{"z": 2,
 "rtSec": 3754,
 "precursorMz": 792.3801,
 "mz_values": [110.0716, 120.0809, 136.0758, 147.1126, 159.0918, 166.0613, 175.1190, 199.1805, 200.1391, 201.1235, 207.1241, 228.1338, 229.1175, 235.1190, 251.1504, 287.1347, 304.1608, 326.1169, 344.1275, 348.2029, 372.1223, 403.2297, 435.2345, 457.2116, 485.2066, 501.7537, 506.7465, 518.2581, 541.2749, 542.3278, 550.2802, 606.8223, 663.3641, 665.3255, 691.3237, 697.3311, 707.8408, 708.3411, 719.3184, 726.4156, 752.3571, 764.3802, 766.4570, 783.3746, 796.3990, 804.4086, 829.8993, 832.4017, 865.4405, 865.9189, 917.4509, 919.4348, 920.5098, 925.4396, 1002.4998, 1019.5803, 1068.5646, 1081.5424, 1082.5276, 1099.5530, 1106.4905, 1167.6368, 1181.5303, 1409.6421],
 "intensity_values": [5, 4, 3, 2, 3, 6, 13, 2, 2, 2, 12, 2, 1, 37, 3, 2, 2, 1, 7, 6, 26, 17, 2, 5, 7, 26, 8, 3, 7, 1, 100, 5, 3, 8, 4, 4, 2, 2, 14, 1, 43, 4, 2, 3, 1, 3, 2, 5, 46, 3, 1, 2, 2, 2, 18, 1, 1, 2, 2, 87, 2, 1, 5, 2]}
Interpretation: C[Pyro-carbamidomethyl]DLLPHLSFDVER - likely, 75%
Ion assignments:
immonium H	110.0716
immonium F	120.0809
y1+	175.1190
internal LS	201.1235
internal PH-CO	207.1241
internal DL	229.1175
internal PH	235.1190
internal HL	251.1504
y2-NH3+	287.1347
y2+	304.1608
a3+	344.1275
internal LPH	348.2029
b3+	372.1223
y3+	403.2297
internal PHLS	435.2345
a4+	457.2116
b4+	485.2066
y8++	501.7537
y4+	518.2581
y9-H2O++	541.2749
y9++	550.2802
y10++	606.8223
y11++	663.3641
y5+	665.3255
a6+	691.3237
internal PHLSFD	697.3311
b6+	719.3184
y6+	752.3571
prec-H2O++	783.3746
a7+	804.4086
b7+	832.4017
y7+	865.4405
b8+	919.4348
y8+	1002.4998
y9-H2O+	1081.5424
y9-NH3+	1082.5276
y9+	1099.5530
b10+	1181.5303
b12+	1409.6421

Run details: The sample originates from Cupriavidus necator H16. Recorded for this sample: strain: H16 (DSM 428); genome: GCA_000009285.2; material: whole cells; setting: chemostat steady state; medium: minimal medium, ammonium limitation (fructose carbon source); dilution rate: 0.20 per hour. The digesting enzyme was trypsin. Recorded with HCD fragmentation (instrument: Q Exactive HF).